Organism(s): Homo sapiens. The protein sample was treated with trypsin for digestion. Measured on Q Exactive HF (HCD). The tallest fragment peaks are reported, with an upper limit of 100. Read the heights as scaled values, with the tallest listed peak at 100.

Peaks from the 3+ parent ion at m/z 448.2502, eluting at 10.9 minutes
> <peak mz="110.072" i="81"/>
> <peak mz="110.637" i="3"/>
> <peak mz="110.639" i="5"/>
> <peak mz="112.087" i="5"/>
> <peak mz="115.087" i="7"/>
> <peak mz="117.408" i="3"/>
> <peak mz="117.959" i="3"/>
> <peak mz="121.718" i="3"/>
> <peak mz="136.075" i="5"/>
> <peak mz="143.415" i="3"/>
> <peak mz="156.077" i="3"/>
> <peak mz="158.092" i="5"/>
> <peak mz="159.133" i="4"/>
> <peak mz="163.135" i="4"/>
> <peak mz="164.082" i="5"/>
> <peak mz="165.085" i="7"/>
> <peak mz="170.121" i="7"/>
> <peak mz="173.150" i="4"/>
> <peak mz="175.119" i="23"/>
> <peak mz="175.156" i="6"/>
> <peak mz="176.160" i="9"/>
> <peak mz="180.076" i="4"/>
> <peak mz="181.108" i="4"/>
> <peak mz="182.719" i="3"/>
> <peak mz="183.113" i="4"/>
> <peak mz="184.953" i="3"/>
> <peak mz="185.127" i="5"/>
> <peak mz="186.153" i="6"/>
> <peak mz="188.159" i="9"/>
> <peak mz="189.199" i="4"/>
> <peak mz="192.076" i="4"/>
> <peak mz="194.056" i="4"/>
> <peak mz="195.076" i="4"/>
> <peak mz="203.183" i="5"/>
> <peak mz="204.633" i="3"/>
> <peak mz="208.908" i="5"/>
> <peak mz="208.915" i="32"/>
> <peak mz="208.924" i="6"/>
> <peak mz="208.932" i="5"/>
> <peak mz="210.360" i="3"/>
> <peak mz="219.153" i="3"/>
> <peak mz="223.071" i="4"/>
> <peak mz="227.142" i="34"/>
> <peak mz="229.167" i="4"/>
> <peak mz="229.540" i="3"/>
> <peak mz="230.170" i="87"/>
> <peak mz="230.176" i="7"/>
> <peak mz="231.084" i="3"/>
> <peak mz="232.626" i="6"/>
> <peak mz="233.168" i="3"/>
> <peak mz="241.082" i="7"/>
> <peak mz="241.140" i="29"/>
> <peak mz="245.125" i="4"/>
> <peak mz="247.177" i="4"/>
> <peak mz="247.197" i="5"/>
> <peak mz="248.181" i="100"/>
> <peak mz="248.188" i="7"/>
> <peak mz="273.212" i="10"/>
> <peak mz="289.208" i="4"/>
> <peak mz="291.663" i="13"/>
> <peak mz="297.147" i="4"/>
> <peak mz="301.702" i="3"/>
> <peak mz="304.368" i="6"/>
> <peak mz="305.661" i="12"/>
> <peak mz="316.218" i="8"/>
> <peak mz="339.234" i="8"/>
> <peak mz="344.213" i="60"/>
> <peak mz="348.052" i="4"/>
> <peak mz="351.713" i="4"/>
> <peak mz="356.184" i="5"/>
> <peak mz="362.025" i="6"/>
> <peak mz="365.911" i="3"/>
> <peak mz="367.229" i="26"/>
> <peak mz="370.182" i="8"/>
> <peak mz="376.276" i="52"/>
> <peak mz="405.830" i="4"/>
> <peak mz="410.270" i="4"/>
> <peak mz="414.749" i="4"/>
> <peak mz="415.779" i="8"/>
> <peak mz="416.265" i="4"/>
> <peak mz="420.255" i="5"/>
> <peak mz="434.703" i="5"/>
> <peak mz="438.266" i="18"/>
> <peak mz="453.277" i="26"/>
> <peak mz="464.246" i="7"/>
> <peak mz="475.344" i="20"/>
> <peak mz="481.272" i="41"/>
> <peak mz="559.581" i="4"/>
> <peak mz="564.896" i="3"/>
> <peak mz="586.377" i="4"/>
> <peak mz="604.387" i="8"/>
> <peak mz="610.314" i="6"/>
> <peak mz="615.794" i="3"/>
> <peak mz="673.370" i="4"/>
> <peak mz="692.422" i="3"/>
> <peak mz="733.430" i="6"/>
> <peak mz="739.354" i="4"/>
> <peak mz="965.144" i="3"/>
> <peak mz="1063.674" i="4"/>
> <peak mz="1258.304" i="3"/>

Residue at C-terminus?
Lysine, K.

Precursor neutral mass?
(m/z − 1.00728) × 3 = 1341.729 Da.

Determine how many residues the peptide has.
It has 7 residues.

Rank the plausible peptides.
[+229.1629]-NHEEEVK[+229.1629] [very high]

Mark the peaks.
* 376.276 = y(1)
* 475.344 = y(2)
* 604.387 = y(3)
* 733.430 = y(4)
* 344.213 = b(1)
* 481.272 = b(2)
* 241.140 = b(2)++
* 610.314 = b(3)
* 305.661 = b(3)++
* 739.354 = b(4)
* 370.182 = b(4)++
* 434.703 = b(5)++
* 586.377 = y(3)-H2O
* 464.246 = b(2)-NH3
* 232.626 = b(2)-NH3++
* 297.147 = b(3)-NH3++
* 316.218 = a(1)
* 453.277 = a(2)
* 110.072 = imm(H)
* 230.170 = intact tag

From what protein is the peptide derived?
Keratin, type I cytoskeletal 18 (KRT18, P05783), residues 216 to 222.

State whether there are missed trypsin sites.
Count: 0.